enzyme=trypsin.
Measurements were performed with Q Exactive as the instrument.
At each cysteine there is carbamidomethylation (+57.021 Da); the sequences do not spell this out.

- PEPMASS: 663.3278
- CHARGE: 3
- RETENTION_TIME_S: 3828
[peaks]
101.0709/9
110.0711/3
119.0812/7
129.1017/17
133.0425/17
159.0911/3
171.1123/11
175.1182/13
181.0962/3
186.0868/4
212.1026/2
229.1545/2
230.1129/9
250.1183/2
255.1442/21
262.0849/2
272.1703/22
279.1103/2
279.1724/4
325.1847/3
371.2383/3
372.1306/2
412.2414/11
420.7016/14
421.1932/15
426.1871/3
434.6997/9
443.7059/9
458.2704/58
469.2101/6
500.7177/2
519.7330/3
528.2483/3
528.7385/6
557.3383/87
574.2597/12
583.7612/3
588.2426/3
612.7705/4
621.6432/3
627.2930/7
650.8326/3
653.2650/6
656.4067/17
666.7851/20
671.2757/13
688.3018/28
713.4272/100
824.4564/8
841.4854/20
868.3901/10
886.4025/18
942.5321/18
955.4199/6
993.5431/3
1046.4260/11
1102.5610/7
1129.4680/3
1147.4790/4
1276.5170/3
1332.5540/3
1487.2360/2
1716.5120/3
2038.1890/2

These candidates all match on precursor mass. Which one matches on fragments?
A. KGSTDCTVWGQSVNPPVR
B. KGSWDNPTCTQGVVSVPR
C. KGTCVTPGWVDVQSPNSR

Choice B, KGSWDNPTCTQGVVSVPR. Matched b and y ions: 2 for A, 20 for B and 2 for C.

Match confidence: very strong, 99%
Interpreted peaks: 101.0709 immonium Q, 133.0425 immonium C(cam), 159.0911 immonium W, 175.1182 y1, 186.0868 internal QG, 212.1026 internal NP, 230.1129 internal TQ, 255.1442 b3-H2O, 262.0849 internal TC, 272.1703 y2, 279.1724 y5++, 371.2383 y3, 412.2414 y8-H2O++, 434.6997 b8-H2O++, 443.7059 b8++, 458.2704 y4, 557.3383 y5, 574.2597 b5, 588.2426 internal PTCTQ, 650.8326 y12++, 656.4067 y6, 666.7851 b12++, 671.2757 b6-NH3, 688.3018 b6, 713.4272 y7, 824.4564 y8-NH3, 841.4854 y8, 868.3901 b8-H2O, 886.4025 b8, 942.5321 y9, 1046.4260 b9, 1102.5610 y10, 1129.4680 b10-H2O, 1147.4790 b10, 1332.5540 b12